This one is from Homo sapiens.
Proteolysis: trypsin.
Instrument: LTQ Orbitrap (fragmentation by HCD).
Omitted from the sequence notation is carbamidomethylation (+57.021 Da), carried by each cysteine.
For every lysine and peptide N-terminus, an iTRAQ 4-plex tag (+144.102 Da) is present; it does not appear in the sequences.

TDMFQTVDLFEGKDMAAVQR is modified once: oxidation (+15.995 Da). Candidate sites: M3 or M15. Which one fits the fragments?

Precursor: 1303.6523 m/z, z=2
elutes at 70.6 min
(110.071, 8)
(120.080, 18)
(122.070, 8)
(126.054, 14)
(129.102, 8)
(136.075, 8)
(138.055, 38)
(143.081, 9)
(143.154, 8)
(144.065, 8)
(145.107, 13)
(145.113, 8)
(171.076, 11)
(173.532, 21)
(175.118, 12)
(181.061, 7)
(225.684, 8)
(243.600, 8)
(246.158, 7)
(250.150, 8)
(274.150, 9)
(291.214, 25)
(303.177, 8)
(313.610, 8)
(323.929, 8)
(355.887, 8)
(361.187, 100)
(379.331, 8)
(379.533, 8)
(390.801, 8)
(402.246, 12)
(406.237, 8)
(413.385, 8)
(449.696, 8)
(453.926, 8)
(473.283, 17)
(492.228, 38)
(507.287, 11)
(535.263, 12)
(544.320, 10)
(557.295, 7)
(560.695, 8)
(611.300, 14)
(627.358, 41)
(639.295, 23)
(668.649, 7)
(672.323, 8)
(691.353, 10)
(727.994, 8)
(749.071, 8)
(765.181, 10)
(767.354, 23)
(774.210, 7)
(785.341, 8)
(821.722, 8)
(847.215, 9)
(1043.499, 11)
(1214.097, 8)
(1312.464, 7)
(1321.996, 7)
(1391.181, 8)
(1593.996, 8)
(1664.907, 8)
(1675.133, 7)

Compatible with b3 at 492.228, b4 at 639.295 and b5 at 767.354: M15. Not compatible: M3. The site is M15, and the peptide is written TDMFQTVDLFEGKDM(ox)AAVQR.

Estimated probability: 0.99
Annotated peaks: 175.118 = y1; 303.177 = y2; 402.246 = y3; 473.283 = y4; 544.320 = y5; 691.353 = y6; 246.158 = b1; 361.187 = b2; 492.228 = b3; 639.295 = b4; 767.354 = b5; 627.358 = y6-CH4SO; 611.300 = a4; 535.263 = internal-KDM(ox); 120.080 = Imm-F